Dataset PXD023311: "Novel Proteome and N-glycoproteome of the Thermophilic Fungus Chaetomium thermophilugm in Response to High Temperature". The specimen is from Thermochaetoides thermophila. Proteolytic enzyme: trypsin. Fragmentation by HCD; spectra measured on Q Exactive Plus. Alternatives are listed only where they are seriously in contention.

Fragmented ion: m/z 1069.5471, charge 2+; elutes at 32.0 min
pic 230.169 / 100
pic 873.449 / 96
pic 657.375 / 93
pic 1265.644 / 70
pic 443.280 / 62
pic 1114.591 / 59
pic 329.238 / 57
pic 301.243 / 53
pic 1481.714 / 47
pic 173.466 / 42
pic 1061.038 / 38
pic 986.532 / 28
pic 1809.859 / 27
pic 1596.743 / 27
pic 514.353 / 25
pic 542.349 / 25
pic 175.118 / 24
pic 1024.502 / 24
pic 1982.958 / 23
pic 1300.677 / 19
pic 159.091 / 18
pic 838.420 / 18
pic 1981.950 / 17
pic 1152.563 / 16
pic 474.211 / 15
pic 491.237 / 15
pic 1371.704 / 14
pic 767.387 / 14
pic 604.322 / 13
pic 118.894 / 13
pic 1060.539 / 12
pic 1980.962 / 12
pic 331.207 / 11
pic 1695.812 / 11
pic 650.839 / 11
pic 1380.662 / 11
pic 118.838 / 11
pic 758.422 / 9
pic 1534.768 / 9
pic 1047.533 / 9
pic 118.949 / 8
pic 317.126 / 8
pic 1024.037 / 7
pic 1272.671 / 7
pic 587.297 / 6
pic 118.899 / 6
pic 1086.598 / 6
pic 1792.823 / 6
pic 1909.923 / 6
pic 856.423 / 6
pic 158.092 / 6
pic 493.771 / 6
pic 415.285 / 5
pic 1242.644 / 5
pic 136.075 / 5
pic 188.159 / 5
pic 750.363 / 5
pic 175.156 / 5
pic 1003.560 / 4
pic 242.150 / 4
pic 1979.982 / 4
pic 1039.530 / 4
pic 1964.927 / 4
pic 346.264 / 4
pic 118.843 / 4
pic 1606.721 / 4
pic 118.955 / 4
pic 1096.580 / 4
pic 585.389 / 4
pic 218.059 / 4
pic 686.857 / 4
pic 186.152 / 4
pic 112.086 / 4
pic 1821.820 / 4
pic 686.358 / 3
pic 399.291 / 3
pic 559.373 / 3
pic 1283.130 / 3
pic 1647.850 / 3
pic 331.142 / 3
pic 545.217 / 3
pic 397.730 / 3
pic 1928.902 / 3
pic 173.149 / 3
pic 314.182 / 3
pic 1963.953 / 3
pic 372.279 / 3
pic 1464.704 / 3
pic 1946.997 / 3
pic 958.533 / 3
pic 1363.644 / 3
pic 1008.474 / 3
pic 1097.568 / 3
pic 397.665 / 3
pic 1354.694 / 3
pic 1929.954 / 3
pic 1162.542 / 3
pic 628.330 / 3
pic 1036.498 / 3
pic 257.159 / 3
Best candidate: (tmt)-VNVDTDLQWAYLC(cam)GVR
Match probability: 99%
Other candidates: nothing close
Mods: a TMT 6/10/11-plex tag on the N-terminus and carbamidomethylation on C13
Formula: C92[13C]4H149N24[15N]O28S
Monoisotopic mass: 2137.0829 Da
Mass error: -1.5 ppm
Bonds covered: 14 of 15
Species: Chaetomium thermophilum
Order not shown by the fragments: G14-V15
Fragment ions:
mz,ion
230.169,cleaved tag
873.449,b6
657.375,b4
1265.644,y10
443.280,b2
1114.591,b8
329.238,b1
301.243,a1
1481.714,y12
1061.038,parent-17^2
986.532,b7
1809.859,y15
1596.743,y13
514.353,a3
542.349,b3
175.118,y1
1024.502,y8
1300.677,b9
159.091,imm. W
838.420,y7
1152.563,y9
474.211,y4-17
491.237,y4
1371.704,b10
767.387,y6
604.322,y5
1060.539,parent-18^2
331.207,y3
1695.812,y14
1380.662,y11
758.422,b5
1534.768,b11
317.126,int(C(cam)GV)
1272.671,a9
587.297,y5-17
1086.598,a8
1792.823,y15-17
856.423,b6-17
158.092,y1-17
415.285,a2
136.075,imm. Y
750.363,y6-17
242.150,int(LQ)
1096.580,b8-18
218.059,int(C(cam)G)
112.086,imm. R-17
1647.850,b12
331.142,int(LC(cam)G)
314.182,y3-17
958.533,a7
1363.644,y11-17
1097.568,b8-17
257.159,y2-17